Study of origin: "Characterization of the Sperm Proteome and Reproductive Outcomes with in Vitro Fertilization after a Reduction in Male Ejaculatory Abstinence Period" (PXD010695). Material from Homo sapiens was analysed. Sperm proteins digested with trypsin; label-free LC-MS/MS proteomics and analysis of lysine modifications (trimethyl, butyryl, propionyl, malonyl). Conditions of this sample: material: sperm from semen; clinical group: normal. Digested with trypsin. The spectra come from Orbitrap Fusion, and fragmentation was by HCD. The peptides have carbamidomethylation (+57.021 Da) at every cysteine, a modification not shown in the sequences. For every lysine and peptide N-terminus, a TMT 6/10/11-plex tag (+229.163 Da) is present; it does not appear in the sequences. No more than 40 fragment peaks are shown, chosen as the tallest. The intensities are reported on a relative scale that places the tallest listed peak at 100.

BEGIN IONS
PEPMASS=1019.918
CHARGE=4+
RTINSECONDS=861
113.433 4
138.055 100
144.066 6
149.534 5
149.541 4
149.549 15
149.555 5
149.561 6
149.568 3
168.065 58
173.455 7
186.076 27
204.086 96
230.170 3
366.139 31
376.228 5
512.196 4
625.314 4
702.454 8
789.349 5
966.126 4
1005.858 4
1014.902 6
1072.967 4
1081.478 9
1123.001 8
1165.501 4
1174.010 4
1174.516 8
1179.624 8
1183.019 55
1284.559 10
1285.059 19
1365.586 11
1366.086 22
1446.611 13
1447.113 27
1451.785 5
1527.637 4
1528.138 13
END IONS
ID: not identified
Precursor neutral mass: 4075.643 Da